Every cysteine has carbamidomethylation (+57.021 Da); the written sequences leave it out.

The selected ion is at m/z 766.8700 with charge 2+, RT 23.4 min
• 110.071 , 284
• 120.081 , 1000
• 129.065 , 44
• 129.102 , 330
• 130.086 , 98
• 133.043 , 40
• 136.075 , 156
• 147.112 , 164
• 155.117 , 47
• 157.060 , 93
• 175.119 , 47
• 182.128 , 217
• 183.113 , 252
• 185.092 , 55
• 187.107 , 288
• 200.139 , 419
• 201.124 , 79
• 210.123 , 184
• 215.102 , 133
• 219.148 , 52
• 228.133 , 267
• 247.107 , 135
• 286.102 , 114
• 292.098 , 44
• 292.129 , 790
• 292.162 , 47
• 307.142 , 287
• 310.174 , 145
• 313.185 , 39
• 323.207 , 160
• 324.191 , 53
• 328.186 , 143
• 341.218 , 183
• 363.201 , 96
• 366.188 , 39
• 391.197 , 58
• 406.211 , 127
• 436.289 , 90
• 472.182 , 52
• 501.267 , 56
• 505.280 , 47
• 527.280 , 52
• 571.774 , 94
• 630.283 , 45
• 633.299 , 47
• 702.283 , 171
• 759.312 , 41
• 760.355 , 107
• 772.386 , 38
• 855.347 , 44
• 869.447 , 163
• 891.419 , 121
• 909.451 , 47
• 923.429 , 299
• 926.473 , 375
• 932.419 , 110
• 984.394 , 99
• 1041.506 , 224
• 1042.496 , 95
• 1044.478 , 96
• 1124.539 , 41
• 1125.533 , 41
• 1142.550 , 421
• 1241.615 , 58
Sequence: SGFVTDGPGNYKYK
Assignment confidence: 0.99
Modifications: none
Formula: C70H101N17O22
Theoretical neutral mass: 1531.7307 Da
Precursor error: -3.4 ppm
Intensity explained: 50%
Taxon: Homo sapiens
Residues whose order the peaks leave open: S1-F3, G9-N10, Y11-K12
Identified fragments:
120.08	F immonium
129.10	y(1)-H2O
130.09	y(1)-NH3
136.08	Y immonium
147.11	y(1)
183.11	internal VT-H2O
201.12	internal VT
292.13	b(3)
310.17	y(2)
363.20	a(4)
391.20	b(4)
406.21	internal NYK
571.77	y(10)++
772.39	y(6)
869.45	y(7)
909.45	y(8)-NH3
926.47	y(8)
932.42	b(10)
1041.51	y(9)
1124.54	y(10)-H2O
1125.53	y(10)-NH3
1142.55	y(10)
1241.62	y(11)

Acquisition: Sample source (organism): Homo sapiens. Recorded for this sample: material: urine; clinical group: healthy; extract: protein fraction (ultrafiltration retentate, digested); fraction: fraction 6; method: LC-MS/MS, Q Exactive. For these spectra the fragmentation method was HCD.